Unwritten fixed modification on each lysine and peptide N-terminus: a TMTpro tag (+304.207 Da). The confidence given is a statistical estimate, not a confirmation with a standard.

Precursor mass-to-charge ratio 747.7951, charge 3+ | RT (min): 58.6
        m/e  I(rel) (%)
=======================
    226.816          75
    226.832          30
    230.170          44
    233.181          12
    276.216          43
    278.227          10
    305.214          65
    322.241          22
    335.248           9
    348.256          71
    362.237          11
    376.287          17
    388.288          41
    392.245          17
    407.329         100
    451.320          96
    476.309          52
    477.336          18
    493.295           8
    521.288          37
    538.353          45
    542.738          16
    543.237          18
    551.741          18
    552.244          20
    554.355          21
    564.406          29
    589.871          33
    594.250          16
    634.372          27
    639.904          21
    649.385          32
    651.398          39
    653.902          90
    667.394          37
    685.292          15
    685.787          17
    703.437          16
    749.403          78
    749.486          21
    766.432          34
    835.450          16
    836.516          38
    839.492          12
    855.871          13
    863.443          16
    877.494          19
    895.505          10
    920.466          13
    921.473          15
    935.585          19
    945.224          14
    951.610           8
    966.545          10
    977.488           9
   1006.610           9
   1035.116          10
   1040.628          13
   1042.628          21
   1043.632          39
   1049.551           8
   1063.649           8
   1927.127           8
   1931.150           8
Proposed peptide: KVDVGAQVSGQLK
Estimated confidence: firm
Mods: only the fixed ones
Elemental formula: C81[13C]21H176N20[15N]6O28
Matched intensity: 29%
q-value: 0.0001
Observed mass: 2240.363 Da
Order taken from the database: K1-D3, V4-G5, G10-Q11
Fragment ions: 305.214 (intact tag) | 451.320 (y1) | 476.309 (b3++) | 554.355 (b5++) | 564.406 (y2) | 589.871 (b6++) | 653.902 (b7++) | 703.437 (b8++) | 749.486 (y4) | 836.516 (y5) | 839.492 (b11++) | 935.585 (y6) | 951.610 (b3) | 1063.649 (y7)

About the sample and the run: Cleaved with trypsin. Instrument of acquisition: Orbitrap Fusion Lumos.